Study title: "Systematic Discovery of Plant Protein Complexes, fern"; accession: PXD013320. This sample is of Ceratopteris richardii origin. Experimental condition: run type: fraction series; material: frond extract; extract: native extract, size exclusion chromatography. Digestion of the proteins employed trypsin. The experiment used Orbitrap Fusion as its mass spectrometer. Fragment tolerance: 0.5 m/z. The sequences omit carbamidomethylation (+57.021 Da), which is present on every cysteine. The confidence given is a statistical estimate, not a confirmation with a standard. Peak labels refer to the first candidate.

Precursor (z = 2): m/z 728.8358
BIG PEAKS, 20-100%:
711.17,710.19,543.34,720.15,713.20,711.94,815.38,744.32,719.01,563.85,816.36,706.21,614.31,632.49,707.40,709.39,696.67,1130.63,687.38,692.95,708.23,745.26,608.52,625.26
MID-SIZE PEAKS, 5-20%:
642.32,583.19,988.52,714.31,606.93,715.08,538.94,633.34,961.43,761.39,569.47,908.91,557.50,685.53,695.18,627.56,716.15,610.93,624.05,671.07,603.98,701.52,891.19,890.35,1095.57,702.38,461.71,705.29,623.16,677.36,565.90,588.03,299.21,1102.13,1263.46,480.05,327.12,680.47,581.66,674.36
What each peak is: 687.38 is y6; 744.32 is y7 +G; 815.38 is y8 +A; 1130.63 is y11 +SDL; 565.90 is y11^2; 327.12 is b2 +YY; 642.32 is b5 +SDL; 713.20 is b6 +A; 299.21 is a2; 614.31 is a5; 720.15 is p-H2O^2; 714.31 is b6 iso1; 745.26 is y7 iso1; 816.36 is y8 iso1
Likeliest peptide: YYSDLAGPENAEK - 0.90
Elemental formula: C64H93N15O24; Calculated monoisotopic mass: 1455.6518 Da; Precursor error: +3.6 ppm; Matched intensity: 28%; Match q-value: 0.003; Protein match: Uncharacterized protein (KP509_10G072000, A0A8T2U0K4); Location: 159-171; Organism: Ceratopteris richardii; Order not shown by the fragments: S3-L5, P8-K13